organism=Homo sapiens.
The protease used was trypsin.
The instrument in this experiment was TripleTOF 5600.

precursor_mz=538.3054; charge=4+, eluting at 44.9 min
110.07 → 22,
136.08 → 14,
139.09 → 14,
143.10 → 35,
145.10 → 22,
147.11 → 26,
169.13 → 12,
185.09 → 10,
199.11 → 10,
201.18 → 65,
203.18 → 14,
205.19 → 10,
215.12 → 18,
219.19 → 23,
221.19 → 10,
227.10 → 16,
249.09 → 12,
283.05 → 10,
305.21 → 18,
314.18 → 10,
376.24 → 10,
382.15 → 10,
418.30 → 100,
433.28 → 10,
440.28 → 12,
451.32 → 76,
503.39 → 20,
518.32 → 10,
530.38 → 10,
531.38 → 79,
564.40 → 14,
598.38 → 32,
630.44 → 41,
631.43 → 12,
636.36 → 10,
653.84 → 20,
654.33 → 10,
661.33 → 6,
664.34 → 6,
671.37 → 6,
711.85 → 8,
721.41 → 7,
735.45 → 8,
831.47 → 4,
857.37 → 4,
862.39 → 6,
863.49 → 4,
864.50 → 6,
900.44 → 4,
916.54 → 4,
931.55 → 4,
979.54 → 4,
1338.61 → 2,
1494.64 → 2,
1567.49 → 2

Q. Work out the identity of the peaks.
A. b1 = 418.30, b2 = 531.38, y1 = 451.32, b3 = 630.44, y2 = 598.38, immonium H = 110.07, a2 = 503.39, y8++ = 653.84, int(PE) = 227.10, int(PE-CO) = 199.11, y3 = 735.45, y4 = 864.50

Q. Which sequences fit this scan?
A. [iTRAQ8plex]-LLVVDPETDEHFK[iTRAQ8plex]
Posterior probability: 99%